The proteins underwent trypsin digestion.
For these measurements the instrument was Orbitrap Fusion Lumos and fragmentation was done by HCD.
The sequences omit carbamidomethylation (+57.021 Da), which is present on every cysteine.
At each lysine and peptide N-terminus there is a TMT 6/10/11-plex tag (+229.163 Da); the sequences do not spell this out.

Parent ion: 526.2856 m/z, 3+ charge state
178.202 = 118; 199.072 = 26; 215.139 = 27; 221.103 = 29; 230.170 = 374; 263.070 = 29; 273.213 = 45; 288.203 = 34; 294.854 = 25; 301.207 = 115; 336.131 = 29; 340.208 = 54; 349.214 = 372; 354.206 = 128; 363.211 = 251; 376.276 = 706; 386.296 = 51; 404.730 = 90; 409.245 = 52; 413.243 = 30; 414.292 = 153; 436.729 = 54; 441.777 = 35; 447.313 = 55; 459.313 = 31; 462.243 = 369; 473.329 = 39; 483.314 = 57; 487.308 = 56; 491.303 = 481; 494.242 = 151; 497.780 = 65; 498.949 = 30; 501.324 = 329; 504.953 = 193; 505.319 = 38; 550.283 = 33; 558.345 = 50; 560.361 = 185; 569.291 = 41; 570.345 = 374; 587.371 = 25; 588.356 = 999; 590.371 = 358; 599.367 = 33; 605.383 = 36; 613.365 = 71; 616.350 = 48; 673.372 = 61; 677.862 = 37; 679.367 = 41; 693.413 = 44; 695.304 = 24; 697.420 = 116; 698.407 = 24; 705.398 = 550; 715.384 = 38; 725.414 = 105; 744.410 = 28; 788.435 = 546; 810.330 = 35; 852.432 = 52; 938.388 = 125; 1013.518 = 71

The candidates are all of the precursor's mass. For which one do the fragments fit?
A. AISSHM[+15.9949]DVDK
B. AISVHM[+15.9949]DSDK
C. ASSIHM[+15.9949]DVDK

A, sequence AISSHM[+15.9949]DVDK. b and y ions matched to peaks: 13 for A, 5 for B and 11 for C.

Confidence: 99%
Fragment assignments:
230.17  tag ion
263.07  int(M[+15.9949]D)
273.21  a1
301.21  b1
354.21  b5-18^2
363.21  b5^2
376.28  y1
386.30  a2
414.29  b2
436.73  b6^2
473.33  a3
483.31  b3-18
491.30  y2
494.24  b7^2
501.32  b3
504.95  p-64^3
560.36  a4
570.35  b4-18
588.36  b4
590.37  y3
697.42  a5
705.40  y4
725.41  b5
788.44  y5-64
852.43  y5